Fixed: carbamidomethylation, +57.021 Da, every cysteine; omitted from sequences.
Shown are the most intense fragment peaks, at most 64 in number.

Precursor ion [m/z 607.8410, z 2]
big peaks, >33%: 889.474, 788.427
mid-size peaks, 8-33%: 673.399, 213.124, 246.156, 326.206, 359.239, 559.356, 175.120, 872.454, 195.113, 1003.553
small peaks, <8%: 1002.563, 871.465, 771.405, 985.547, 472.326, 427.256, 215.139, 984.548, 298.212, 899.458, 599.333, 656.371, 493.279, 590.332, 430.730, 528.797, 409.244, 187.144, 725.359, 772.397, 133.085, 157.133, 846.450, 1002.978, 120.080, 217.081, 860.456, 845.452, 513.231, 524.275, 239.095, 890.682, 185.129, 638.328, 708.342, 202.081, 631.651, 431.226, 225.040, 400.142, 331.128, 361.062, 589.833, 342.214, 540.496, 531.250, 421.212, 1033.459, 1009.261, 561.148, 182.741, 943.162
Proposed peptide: [Formyl]-IALTDNSLIAR
Reliability: 85%
Also possible: -
PTMs: formylation on the N-terminus
Formula: C52H91N15O18
Monoisotopic mass: 1213.6667 Da
Backbone bonds with an ion: 9 of 10
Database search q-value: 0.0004
Protein match: Large ribosomal subunit protein uL30 (Rpl7, P14148)
Taxon: Mus musculus
Observed mass: 1213.667 Da
Ions assigned: 175.120 -> y1; 185.129 -> a2; 187.144 -> internal LT-CO; 195.113 -> b2-H2O; 202.081 -> internal NS; 213.124 -> b2; 215.139 -> internal LT; 217.081 -> internal TD; 246.156 -> y2; 298.212 -> a3; 326.206 -> b3; 331.128 -> internal TDN; 342.214 -> y3-NH3; 359.239 -> y3; 409.244 -> b4-H2O; 427.256 -> b4; 472.326 -> y4; 524.275 -> b5-H2O; 559.356 -> y5; 599.333 -> prec-NH3++; 656.371 -> y6-NH3; 673.399 -> y6; 771.405 -> y7-NH3; 788.427 -> y7; 871.465 -> y8-H2O; 872.454 -> y8-NH3; 889.474 -> y8; 984.548 -> y9-H2O; 985.547 -> y9-H2O M+1; 1002.563 -> y9

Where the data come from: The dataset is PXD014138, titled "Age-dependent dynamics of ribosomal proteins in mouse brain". Species: Mus musculus. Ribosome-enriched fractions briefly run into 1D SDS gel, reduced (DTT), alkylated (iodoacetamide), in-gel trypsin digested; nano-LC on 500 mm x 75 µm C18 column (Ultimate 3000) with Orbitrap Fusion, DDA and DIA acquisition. Sample conditions: strain: CD-1 IGS. The peptides come from proteins digested with trypsin. Spectra were acquired on Orbitrap Fusion.